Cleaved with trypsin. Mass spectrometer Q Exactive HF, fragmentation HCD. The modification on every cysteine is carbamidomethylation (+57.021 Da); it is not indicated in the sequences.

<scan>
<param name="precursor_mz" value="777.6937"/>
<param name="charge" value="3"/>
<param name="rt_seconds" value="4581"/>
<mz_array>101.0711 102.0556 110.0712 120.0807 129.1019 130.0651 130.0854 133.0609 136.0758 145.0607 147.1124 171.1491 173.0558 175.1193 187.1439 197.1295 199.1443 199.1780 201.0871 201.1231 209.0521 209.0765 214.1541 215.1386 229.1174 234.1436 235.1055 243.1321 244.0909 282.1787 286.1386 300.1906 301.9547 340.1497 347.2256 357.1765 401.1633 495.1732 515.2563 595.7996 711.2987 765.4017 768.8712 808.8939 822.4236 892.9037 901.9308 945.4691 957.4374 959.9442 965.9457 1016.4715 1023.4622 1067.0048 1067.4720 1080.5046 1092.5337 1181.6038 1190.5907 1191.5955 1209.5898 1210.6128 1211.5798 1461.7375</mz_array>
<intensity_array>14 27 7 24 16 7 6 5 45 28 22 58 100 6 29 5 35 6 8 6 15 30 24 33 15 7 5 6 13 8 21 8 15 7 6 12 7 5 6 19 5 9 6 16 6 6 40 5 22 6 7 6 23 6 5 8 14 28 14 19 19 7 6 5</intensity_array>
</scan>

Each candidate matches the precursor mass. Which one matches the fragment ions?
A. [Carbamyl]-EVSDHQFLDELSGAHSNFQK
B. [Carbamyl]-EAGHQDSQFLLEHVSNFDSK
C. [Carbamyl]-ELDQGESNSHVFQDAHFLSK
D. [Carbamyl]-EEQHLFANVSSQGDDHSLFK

Answer: C, [Carbamyl]-ELDQGESNSHVFQDAHFLSK. The counts of b and y ions that match are 2 for A, 4 for B, 13 for C and 2 for D.

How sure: 0.90
Labelled peaks:
* 101.0711 = Q immonium
* 102.0556 = E immonium
* 110.0712 = H immonium
* 120.0807 = F immonium
* 129.1019 = y1-H2O
* 130.0854 = y1-NH3
* 145.0607 = a1
* 147.1124 = y1
* 173.0558 = b1
* 234.1436 = y2
* 286.1386 = b2
* 347.2256 = y3
* 357.1765 = int. LDQ
* 401.1633 = b3
* 808.8939 = y14^2
* 892.9037 = y16-H2O^2
* 901.9308 = y16^2
* 945.4691 = y8
* 957.4374 = y17-NH3^2
* 965.9457 = y17^2
* 1023.4622 = y18^2
* 1092.5337 = y9
* 1191.5955 = y10